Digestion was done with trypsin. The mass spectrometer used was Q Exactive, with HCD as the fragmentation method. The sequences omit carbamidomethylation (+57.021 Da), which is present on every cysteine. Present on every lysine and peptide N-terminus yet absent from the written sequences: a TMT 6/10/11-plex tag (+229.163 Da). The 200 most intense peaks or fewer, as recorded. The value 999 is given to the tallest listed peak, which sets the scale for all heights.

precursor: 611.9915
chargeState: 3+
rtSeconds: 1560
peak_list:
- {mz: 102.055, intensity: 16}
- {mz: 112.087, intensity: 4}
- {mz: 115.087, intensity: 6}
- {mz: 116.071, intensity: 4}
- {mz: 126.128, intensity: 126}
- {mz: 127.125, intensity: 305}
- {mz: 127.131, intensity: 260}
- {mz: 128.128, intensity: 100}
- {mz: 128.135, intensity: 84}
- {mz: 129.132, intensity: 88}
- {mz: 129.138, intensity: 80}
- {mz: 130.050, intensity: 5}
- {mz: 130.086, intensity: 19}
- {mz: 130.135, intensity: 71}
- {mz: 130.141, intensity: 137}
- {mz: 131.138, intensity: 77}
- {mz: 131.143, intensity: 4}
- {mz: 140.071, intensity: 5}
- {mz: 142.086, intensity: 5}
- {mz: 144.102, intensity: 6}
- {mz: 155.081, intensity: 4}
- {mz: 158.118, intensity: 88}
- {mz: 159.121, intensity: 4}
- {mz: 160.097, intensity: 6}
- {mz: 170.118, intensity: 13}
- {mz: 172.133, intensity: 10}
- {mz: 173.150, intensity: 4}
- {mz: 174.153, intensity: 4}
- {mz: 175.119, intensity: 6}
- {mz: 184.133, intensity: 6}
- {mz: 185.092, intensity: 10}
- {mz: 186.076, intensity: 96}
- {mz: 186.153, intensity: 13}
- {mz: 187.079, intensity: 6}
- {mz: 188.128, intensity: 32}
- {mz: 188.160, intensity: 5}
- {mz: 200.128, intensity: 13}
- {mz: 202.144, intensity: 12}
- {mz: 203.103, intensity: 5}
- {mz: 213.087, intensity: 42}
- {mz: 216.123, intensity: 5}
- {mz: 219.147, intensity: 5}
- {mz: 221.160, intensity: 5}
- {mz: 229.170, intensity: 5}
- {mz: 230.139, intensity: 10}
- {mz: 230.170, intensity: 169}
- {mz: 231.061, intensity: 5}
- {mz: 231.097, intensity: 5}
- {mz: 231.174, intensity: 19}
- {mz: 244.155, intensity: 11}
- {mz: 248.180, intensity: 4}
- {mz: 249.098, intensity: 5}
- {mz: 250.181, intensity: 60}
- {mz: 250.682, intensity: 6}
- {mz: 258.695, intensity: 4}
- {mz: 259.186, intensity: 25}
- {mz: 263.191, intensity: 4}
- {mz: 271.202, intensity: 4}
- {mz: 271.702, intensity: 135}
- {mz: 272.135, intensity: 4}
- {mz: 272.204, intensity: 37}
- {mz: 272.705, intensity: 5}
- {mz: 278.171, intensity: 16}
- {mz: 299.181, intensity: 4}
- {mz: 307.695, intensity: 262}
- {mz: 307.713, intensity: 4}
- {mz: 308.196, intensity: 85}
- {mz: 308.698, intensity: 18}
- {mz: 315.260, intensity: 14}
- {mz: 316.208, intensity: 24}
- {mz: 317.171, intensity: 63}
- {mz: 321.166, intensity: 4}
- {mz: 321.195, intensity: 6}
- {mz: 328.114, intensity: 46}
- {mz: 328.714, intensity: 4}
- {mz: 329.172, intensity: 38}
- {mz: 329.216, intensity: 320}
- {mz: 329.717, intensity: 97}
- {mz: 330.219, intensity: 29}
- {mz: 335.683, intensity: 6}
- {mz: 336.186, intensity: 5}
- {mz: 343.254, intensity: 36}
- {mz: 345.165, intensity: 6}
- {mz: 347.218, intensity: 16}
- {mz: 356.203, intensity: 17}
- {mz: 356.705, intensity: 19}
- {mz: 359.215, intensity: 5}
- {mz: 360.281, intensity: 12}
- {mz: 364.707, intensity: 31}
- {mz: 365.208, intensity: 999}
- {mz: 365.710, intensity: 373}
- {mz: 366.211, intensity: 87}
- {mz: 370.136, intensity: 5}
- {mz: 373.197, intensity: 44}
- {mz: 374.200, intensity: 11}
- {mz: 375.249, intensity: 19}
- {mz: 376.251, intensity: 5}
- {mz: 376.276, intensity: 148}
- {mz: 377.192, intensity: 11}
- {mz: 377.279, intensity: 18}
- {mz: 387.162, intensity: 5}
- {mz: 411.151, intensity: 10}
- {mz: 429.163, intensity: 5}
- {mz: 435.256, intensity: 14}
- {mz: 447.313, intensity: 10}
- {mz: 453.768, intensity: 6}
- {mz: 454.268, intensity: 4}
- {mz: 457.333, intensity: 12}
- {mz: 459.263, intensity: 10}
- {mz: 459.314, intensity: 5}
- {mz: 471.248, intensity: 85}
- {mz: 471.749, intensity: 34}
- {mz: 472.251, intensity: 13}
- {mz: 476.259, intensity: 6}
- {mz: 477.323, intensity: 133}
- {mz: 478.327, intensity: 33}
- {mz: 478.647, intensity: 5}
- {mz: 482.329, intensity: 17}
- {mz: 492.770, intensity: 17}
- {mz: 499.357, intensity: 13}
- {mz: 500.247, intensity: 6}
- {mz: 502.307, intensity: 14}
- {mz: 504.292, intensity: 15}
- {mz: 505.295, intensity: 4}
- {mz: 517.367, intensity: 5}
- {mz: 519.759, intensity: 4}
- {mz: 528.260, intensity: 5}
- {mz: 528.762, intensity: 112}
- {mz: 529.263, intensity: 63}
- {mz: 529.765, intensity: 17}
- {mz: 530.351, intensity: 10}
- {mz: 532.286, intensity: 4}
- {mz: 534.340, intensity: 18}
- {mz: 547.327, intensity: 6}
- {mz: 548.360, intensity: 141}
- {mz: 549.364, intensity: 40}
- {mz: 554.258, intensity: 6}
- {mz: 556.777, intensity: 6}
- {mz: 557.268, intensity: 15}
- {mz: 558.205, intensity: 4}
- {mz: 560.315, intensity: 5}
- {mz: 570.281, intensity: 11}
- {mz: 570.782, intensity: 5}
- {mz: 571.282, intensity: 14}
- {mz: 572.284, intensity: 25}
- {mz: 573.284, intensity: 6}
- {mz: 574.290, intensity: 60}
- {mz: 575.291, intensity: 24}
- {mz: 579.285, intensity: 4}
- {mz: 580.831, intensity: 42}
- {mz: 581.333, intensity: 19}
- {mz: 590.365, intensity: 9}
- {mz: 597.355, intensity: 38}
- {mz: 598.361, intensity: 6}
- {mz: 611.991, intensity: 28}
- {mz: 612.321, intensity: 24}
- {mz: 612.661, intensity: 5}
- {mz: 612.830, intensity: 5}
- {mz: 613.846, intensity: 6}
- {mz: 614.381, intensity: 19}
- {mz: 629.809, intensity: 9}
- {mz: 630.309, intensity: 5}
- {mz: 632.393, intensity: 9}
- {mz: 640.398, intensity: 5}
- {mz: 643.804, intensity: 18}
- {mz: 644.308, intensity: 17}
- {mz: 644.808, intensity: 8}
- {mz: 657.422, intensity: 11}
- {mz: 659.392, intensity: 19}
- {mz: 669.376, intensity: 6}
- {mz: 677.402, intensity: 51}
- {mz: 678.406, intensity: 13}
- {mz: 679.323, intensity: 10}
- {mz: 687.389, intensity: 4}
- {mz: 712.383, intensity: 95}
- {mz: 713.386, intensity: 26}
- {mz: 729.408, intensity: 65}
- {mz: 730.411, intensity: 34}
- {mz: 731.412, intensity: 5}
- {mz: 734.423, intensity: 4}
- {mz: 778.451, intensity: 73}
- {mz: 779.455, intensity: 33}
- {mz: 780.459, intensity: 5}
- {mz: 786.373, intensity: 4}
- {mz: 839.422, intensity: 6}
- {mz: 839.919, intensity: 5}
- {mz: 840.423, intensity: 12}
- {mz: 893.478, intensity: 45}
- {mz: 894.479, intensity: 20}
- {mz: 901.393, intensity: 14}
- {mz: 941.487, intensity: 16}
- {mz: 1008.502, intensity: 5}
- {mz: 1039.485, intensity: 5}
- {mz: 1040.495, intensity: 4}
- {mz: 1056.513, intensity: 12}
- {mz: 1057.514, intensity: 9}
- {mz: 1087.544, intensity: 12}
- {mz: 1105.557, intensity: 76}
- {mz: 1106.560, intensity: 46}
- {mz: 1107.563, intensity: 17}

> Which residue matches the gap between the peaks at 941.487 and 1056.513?
Measured gap 115.026 versus residue mass 115.027: a match to aspartate (D).

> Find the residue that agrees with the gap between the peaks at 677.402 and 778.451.
Observed difference: 101.049. Matching residue: threonine (T). Residue mass: 101.048.

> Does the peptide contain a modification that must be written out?
No, nothing to report.

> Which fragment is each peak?
102.055 [imm(E)] | 112.087 [imm(R-NH3)] | 126.128 [reporter ion] | 127.125 [reporter ion] | 127.131 [reporter ion] | 128.128 [reporter ion] | 128.135 [reporter ion] | 129.132 [reporter ion] | 129.138 [reporter ion] | 130.135 [reporter ion] | 130.141 [reporter ion] | 131.138 [reporter ion] | 131.143 [reporter ion] | 185.092 [int. DP-CO] | 203.103 [int. TE-CO] | 213.087 [int. DP] | 230.170 [intact tag] | 231.061 [int. DD] | 231.097 [int. TE] | 231.174 [intact tag iso1] | 250.181 [b2^2] | 250.682 [b2^2 iso1] | 272.135 [int. RD] | 299.181 [b3-NH3^2] | 307.695 [b3^2] | 308.196 [b3^2 iso1] | 308.698 [b3^2 iso2] | 315.260 [a1] | 328.114 [int. DDP] | 343.254 [b1] | 356.203 [b4-H2O^2] | 365.208 [b4^2] | 365.710 [b4^2 iso1] | 366.211 [b4^2 iso2] | 376.276 [y1] | 377.279 [y1 iso1] | 387.162 [int. RDD] | 429.163 [int. PDDT] | 459.314 [y2-H2O] | 471.248 [b6^2] | 471.749 [b6^2 iso1] | 472.251 [b6^2 iso2] | 477.323 [y2] | 478.327 [y2 iso1] | 482.329 [b2-NH3] | 499.357 [b2] | 519.759 [b7-H2O^2] | 528.762 [b7^2] | 529.263 [b7^2 iso1] | 529.765 [b7^2 iso2] | 530.351 [y3-H2O] | 548.360 [y3] | 549.364 [y3 iso1] | 558.205 [int. PDDTE] | 570.281 [b8-H2O^2] | 570.782 [b8-H2O^2 iso1] | 579.285 [b8^2] | 597.355 [b3-NH3] | 598.361 [b3-NH3 iso1] | 611.991 [prec^3] | 612.321 [prec^3 iso1] | 612.661 [prec^3 iso2] | 614.381 [b3] | 643.804 [b9^2] | 644.308 [b9^2 iso1] | 644.808 [b9^2 iso2] | 659.392 [y4-H2O] | 677.402 [y4] | 678.406 [y4 iso1] | 679.323 [b10^2] | 712.383 [b4-NH3] | 713.386 [b4-NH3 iso1] | 729.408 [b4] | 730.411 [b4 iso1] | 731.412 [b4 iso2] | 778.451 [y5] | 779.455 [y5 iso1] | 780.459 [y5 iso2] | 893.478 [y6] | 894.479 [y6 iso1] | 941.487 [b6] | 1008.502 [y7] | 1039.485 [b7-NH3] | 1040.495 [b7-NH3 iso1] | 1056.513 [b7] | 1057.514 [b7 iso1] | 1087.544 [y8-H2O] | 1105.557 [y8] | 1106.560 [y8 iso1] | 1107.563 [y8 iso2]

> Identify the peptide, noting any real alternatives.
IRDDPDDTEATK
Estimated confidence: almost certain, 99%
Other possibilities: n/a

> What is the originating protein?
Spermine oxidase (Smox, Q99K82), residues 180 to 191.

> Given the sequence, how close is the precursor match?
Calculation gives m/z 611.9913, hence an error of +0.3 ppm.

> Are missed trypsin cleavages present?
Missed cleavages: 1; C-terminal to R2.

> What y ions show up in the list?
y1, y2, y3, y4, y5, y6, y7 and y8.